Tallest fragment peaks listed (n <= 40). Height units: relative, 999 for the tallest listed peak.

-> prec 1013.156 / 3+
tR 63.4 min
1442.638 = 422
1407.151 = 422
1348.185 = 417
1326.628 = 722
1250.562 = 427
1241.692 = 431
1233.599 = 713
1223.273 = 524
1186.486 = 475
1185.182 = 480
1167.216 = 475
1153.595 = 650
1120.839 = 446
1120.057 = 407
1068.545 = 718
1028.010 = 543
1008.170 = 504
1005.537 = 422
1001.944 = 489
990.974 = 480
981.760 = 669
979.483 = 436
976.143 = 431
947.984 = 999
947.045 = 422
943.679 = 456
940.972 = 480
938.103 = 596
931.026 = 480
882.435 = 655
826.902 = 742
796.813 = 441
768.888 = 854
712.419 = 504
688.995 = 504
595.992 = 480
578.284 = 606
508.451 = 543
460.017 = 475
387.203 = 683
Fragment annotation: 768.888 -> y(14)++, 387.203 -> b(3) +LLC(+57.02)
Putative peptide: LLC(+57.02)GEC(+57.02)LGELGAIDPGRLDFSTTETQGK
Match probability: 0.60

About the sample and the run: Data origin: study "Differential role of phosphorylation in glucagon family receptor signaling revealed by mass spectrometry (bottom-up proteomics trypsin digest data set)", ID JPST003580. Sample source (organism): Homo sapiens. Recorded for this sample: strain: FreeStyle 293-F; material: cells; treatment: biotinylated GCGR agonist; dose: 1 µM; time: 10 min. Peptides were generated by digestion with trypsin.